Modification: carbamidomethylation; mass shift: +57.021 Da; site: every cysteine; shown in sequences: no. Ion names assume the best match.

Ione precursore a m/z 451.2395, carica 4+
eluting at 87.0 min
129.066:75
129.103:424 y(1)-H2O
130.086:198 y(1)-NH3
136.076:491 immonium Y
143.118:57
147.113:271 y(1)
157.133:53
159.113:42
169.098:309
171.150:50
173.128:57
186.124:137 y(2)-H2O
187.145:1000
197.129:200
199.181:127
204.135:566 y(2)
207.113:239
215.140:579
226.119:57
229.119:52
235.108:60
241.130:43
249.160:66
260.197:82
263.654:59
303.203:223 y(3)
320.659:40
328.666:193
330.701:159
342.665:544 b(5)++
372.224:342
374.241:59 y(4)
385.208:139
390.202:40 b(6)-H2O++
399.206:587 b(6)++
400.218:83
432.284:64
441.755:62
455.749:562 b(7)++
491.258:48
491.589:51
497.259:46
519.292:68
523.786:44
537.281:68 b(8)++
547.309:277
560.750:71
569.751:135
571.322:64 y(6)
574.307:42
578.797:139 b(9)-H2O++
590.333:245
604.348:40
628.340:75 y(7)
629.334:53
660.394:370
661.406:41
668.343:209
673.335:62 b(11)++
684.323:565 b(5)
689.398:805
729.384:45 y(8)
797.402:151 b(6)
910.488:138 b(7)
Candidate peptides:
1. QRFDHILYTGNT(-h2o)AVGK 0.75
2. QRFDHILYT(-h2o)GNTAVGK 0.15
Same sequence; the site is what is uncertain.

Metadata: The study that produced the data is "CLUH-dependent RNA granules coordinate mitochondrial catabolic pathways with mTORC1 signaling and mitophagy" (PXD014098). The sample was taken from Mus musculus. The sample: material: primary hepatocytes; genotype: liver-specific Cluh knockout. Digestion: trypsin. Fragmentation was carried out by HCD, with Q Exactive as the instrument.